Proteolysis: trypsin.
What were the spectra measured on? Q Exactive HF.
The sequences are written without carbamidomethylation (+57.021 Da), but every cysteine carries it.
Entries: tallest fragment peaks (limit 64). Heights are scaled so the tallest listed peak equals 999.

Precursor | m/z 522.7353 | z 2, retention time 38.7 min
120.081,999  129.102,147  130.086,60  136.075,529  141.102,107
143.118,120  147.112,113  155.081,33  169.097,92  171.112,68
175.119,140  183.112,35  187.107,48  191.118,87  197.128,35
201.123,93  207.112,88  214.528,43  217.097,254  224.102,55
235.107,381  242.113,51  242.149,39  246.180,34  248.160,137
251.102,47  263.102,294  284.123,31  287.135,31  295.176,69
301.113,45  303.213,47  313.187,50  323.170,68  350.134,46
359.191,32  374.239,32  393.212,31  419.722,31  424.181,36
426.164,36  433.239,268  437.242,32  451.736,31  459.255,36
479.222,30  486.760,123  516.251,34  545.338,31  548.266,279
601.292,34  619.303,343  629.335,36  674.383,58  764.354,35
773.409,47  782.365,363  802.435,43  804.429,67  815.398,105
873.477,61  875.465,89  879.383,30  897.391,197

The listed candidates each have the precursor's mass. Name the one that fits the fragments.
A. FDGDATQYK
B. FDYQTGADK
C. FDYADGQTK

Final answer: C, FDYADGQTK. Series b and y, matched ions: 4 for A, 6 for B and 9 for C.

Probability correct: 99%
Fragment matches: y1 147.112 | y2 248.160 | y4 433.239 | y5 548.266 | y6 619.303 | y7 782.365 | y8 897.391 | b2 263.102 | b3 426.164 | y1-H2O 129.102 | y1-NH3 130.086 | y3-NH3 359.191 | y6-H2O 601.292 | y7-H2O 764.354 | y8-H2O 879.383 | a2 235.107 | internal GQT 287.135 | internal DGQ 301.113 | internal DYA 350.134 | imm(F) 120.081 | imm(Y) 136.075